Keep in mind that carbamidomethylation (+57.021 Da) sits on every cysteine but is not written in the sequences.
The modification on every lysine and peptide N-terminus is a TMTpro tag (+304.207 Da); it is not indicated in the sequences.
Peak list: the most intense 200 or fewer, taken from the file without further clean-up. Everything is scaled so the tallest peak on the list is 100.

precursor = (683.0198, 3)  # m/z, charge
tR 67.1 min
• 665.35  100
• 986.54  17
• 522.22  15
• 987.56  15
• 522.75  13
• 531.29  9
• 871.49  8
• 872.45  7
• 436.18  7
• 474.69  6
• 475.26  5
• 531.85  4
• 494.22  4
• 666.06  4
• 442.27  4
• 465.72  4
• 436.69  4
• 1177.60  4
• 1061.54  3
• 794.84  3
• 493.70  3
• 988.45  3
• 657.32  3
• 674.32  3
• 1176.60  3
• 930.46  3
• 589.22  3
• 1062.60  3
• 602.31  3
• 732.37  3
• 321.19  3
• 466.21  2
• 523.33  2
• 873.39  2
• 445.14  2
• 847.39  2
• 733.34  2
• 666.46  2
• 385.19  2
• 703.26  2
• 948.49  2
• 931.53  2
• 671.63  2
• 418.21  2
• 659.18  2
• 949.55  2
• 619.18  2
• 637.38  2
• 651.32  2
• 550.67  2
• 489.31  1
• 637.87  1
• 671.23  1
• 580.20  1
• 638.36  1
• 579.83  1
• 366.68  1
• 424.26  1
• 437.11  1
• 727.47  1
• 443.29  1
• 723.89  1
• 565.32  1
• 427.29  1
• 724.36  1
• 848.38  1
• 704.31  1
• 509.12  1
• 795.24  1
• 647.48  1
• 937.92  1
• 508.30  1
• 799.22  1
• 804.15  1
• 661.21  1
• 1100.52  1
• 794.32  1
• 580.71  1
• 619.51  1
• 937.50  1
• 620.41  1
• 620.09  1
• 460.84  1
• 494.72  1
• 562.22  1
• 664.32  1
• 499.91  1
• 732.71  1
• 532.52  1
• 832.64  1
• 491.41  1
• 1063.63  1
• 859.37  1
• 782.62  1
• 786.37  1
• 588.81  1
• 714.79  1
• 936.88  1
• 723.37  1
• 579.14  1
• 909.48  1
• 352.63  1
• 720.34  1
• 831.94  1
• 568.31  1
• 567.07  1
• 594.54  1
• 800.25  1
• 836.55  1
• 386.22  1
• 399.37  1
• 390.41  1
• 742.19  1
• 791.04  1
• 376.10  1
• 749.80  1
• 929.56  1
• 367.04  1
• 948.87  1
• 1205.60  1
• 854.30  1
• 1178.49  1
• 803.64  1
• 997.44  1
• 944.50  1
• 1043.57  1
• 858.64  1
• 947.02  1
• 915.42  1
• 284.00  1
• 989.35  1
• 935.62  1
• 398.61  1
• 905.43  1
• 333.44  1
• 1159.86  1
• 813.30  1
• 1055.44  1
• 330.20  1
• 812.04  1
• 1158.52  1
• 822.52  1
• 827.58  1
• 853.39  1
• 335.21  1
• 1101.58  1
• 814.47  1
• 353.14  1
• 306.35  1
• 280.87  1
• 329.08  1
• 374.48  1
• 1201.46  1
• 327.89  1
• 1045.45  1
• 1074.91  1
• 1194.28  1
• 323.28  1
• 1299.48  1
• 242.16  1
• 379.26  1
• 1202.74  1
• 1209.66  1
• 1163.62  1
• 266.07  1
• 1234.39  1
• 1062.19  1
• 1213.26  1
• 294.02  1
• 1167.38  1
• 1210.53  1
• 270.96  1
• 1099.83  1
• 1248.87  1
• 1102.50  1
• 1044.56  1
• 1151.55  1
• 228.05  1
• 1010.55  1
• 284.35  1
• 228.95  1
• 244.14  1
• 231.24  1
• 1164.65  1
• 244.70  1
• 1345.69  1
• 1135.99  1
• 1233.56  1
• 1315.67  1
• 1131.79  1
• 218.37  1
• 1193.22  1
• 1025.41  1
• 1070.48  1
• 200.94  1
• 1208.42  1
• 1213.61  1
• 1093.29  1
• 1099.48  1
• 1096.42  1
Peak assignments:
y4	442.27
y5 +C	602.31
y8 +PAT	871.49
y8 2+	436.18
y9 +D	986.54
y9 2+	494.22
b5	732.37
b6 +D	847.39
b8 +TI	1061.54
b8 2+	531.29
b9 +D	1176.60
b7-H2O	930.46
b8-H2O 2+	522.22
y4 isotope	443.29
b6 isotope	848.38
b7-H2O isotope	931.53
Interpretation: GEAGIDTIDPATCGPLR
Certainty: 0.90
Calculated mass: 2046.0376 Da
From protein: LmbE family protein (KY5_0793c, A0A291Q247)
Location: 59-75
Observed mass: 2046.038 Da

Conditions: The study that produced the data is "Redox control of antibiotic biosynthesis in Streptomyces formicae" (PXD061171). organism=Streptomyces formicae. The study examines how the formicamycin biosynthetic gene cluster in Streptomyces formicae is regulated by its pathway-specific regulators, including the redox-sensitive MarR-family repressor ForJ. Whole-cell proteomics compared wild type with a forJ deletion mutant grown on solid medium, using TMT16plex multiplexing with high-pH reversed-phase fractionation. Sample details: material: whole-cell biomass; medium: SFM agar; time: 5 days growth. The digesting enzyme was trypsin. Tandem mass spectra were obtained on Orbitrap Eclipse by means of CID fragmentation. Fragment m/z values are accurate only to about 0.5.